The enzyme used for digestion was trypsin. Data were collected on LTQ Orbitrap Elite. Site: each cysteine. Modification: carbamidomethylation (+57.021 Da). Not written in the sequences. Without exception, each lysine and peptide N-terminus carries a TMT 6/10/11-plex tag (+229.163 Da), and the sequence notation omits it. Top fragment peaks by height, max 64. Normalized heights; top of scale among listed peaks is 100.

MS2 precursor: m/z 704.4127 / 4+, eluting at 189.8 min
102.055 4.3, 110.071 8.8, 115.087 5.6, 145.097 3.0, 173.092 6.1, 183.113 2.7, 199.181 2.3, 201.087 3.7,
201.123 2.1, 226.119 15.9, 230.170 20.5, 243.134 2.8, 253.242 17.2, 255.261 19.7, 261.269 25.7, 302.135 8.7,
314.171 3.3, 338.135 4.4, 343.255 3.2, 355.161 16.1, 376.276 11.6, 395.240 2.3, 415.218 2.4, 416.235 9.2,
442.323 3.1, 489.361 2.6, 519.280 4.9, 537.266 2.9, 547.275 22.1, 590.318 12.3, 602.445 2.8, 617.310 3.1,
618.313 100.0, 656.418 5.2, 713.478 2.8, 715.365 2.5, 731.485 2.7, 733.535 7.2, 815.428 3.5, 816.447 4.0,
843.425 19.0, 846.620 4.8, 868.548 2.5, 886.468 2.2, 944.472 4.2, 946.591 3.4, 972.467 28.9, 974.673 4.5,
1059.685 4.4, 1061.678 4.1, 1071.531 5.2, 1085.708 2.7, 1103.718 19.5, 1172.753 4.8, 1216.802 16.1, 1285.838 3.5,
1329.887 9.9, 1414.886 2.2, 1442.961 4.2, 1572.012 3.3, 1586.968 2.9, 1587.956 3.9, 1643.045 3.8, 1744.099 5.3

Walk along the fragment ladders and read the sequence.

The 4+ precursor at m/z 704.4127 corresponds to a neutral mass of 2813.622 Da.

The y ions, taken from the C-terminus, build up from water plus a proton (19.018):
y1 376.276: +357.258 = K(+229.16)
y2 733.535: +357.259 = K(+229.16)
y3 846.620: +113.085 = L/I
y4 974.673: +128.053 = Q
y5 1103.718: +129.045 = E
y6 1216.802: +113.084 = L/I
y7 1329.887: +113.085 = L/I
y8 1442.961: +113.074 = L/I
y9 1572.012: +129.051 = E
y10 1643.045: +71.033 = A
y11 1744.099: +101.054 = T
From: last y ion; to: whole peptide (MH+); difference: 1070.53 = a stretch of undetermined residues

b ladder from the N-terminus, baseline proton = 1.007:
b ion 416.235: +415.228 = perhaps W, or A + D, or E + G, after taking off the terminal +229.16 (order unknown)
b ion 547.275: +131.040 = M
b ion 618.313: +71.038 = A
b ion 715.365: +97.052 = P
b ion 843.425: +128.060 = Q
b ion 972.467: +129.042 = E
b ion 1071.531: +99.064 = V

What the steps support is {415.228}MAPQEVTAELLLEQLKK; they leave the rest open. L stands for leucine or isoleucine, which have the same mass.

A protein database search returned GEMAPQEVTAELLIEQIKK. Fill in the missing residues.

415.228 = (tmt)-GE (calculated 415.227)
Its calculated mass is 2813.618 Da, and the precursor gives 2813.622.

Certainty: very high
Annotated peaks: b4 = 618.31, b7 = 972.47, b3 = 547.28, tag ion = 230.17, y5 = 1103.72, b6 = 843.43, int. PQE = 355.16, y6 = 1216.80, int. PQ = 226.12, a4 = 590.32, y1 = 376.28, y7 = 1329.89, b2 = 416.24, int. TAE = 302.14, y2 = 733.54, int. TA = 173.09, y11 = 1744.10, b8 = 1071.53, a3 = 519.28, y3 = 846.62, y4 = 974.67, imm. E = 102.06, y8 = 1442.96, a7 = 944.47, y10 = 1643.05, int. AE = 201.09, a6 = 815.43, int. AEL = 314.17, y9 = 1572.01, int. TA-CO = 145.10, y8-NH3²⁺ = 713.48, int. EL = 243.13, int. VT-H2O = 183.11, y5-H2O = 1085.71, b5 = 715.37, int. TAEL = 415.22, int. VT = 201.12